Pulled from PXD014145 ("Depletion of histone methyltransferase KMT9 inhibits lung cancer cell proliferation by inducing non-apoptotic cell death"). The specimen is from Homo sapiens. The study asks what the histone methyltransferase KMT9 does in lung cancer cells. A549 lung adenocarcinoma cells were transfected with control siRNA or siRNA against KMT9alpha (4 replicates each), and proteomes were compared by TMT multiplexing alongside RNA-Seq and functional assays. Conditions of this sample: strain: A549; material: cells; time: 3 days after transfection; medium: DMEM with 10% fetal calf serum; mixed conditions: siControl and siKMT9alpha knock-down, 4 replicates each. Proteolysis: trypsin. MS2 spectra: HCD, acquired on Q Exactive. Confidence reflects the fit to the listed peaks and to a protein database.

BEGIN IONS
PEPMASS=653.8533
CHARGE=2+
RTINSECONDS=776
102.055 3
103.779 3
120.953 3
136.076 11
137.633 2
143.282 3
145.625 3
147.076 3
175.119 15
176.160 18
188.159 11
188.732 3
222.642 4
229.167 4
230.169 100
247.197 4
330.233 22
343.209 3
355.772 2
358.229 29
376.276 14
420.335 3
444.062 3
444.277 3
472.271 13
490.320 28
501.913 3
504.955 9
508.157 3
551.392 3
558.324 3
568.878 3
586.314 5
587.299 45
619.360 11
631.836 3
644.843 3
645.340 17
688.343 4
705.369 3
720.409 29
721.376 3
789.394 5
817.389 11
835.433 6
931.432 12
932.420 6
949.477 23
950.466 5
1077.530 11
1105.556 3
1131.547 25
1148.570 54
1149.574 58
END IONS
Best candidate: [TMT6plex]-QNDTENK[TMT6plex]
Est. probability: 99%
Modified residues: a TMT 6/10/11-plex tag on the N-terminus and a TMT 6/10/11-plex tag on K7
Chemical formula: C48[13C]8H93N13[15N]2O20
Calculated monoisotopic mass: 1305.6930 Da
Precursor error: -0.8 ppm
Backbone bonds with an ion: 6 of 6
Protein: Inositol 1,4,5-trisphosphate-gated calcium channel ITPR3 (ITPR3, Q14573)
Location: 103-109
Organism: Homo sapiens
Matched peaks: {"230.169": "tag ion", "587.299": "b3", "720.409": "y4", "358.229": "b1", "490.320": "y2", "949.477": "y6", "330.233": "a1", "645.340": "precursor-NH3++", "376.276": "y1", "472.271": "b2", "931.432": "b6", "817.389": "b5", "619.360": "y3", "835.433": "y5", "789.394": "a5", "688.343": "b4", "644.843": "precursor-H2O++", "444.277": "a2", "102.055": "immonium E"}